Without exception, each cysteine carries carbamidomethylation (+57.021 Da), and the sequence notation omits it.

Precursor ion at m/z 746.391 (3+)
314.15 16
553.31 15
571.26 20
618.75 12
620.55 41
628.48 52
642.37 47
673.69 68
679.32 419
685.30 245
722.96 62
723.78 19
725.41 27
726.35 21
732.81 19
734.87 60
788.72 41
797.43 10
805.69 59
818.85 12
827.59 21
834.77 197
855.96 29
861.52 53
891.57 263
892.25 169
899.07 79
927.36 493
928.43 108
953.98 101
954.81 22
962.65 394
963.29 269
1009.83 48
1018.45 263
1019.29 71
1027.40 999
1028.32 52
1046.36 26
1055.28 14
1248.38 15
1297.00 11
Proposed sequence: ALEAANGELEVKIRDW[Trp->Kynurenin]YQK
Confidence: very likely
Modifications: oxidation to kynurenine on W16
Monoisotopic mass: 2236.1488 Da
Explained intensity: 72%
Observed mass: 2236.151 Da
Identified fragments:
314.15	b3+
620.55	y9++
628.48	y4+
679.32	y17-H2O+++
685.30	y17+++ or y10++
722.96	y18+++
725.41	y5-H2O+
834.77	y13++
891.57	y14++ or b16-H2O++
927.36	y15++
953.98	y16-NH3++ or y16-H2O++
962.65	y16++
1018.45	y17-H2O++ or y17-NH3++
1027.40	y17++
1046.36	b18++

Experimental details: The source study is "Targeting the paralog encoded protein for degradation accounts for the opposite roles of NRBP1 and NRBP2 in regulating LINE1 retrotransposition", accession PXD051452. The sample derives from Homo sapiens. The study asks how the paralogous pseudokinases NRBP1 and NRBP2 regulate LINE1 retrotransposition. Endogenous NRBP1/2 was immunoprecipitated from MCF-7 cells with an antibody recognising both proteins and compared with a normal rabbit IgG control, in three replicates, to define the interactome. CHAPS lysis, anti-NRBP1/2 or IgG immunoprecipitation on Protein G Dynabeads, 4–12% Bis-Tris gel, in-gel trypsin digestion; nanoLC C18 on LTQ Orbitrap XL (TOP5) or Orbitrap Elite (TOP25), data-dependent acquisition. The sample: strain: MCF-7; material: cells; extract: immunoprecipitate, in-gel trypsin digest. The digest was prepared with trypsin. Fragment masses are of low resolution, good to about 0.5 m/z.